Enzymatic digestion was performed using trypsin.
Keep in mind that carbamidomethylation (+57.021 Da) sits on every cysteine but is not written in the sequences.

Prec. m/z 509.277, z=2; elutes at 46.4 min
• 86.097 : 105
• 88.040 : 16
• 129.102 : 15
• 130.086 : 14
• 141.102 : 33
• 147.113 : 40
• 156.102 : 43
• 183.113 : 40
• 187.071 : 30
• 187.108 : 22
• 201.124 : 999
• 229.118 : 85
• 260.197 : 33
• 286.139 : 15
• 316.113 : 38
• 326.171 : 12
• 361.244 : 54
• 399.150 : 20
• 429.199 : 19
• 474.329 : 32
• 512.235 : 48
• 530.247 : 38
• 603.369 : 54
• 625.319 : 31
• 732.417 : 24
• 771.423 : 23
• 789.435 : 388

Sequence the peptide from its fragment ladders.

The precursor m/z of 509.277 at charge 2+ translates to a neutral mass of 1016.539 Da.

y ladder (C-terminus first), start = water + proton (19.018):
y1 147.113: +128.095 = K
y2 260.197: +113.084 = L/I
y3 361.244: +101.047 = T
y4 474.329: +113.085 = L/I
y5 603.369: +129.040 = E
y6 732.417: +129.048 = E
y7 789.435: +57.018 = G
Step from the last y ion to MH+: 228.11 = a gap that could be D + L/I, or E + V, or M + P

From a start of one proton (1.007), the b ions read from the N-terminal end:
b2 229.118: +228.111 = a gap that could be D + L/I, or E + V, or M + P
b3 286.139: +57.021 = G

Reading, N- to C-terminus: <228.111>GEELTLK (unresolved stretches are given as masses). Any L could be I.

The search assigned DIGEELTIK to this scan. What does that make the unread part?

The gap of 228.111 is DI, calculated 228.111.
Its calculated mass is 1016.539 Da, and the precursor gives 1016.539.

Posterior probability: 99%
Peak identities:
86.097 → Imm-L/I
88.040 → a1
129.102 → y1-18
130.086 → y1-17
147.113 → y1
187.071 → int GE
201.124 → a2
229.118 → b2
260.197 → y2
286.139 → b3
316.113 → int GEE
361.244 → y3
429.199 → int IGEE
474.329 → y4
603.369 → y5
732.417 → y6
771.423 → y7-18
789.435 → y7